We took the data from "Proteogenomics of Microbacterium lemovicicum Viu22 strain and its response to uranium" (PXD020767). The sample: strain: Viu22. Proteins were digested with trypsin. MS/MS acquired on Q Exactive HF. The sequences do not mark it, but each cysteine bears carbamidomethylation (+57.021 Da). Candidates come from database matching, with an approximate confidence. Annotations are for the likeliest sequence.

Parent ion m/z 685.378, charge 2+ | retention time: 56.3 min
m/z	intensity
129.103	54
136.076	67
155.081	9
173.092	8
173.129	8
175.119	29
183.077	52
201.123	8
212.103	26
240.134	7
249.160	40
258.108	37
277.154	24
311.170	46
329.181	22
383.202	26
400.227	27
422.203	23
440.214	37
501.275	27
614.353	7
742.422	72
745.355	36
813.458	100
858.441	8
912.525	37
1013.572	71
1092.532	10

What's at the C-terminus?
Arginine (R).

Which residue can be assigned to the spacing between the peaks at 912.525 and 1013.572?
They sit 101.047 apart, and that matches threonine (T) (residue mass 101.048).

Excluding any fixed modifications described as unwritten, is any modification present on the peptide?
No modifications to list.

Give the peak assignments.
- a2, 173.092
- int. VT-CO, 173.129
- y1, 175.119
- b2-H2O, 183.077
- int. VT, 201.123
- b3, 258.108
- int. AGVT, 329.181
- y3-NH3, 383.202
- y3, 400.227
- b5-H2O, 440.214
- y4, 501.275
- y5, 614.353
- y7, 742.422
- y8, 813.458
- y9, 912.525
- y10, 1013.572

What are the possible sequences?
EAGVTVAGALTPQR
Certainty: almost certain

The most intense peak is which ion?
It is y8 at m/z 813.458: the last 8 residues (AGALTPQR), charge 1+.

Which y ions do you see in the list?
y1, y3, y4, y5, y7, y8, y9 and y10.

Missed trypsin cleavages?
None.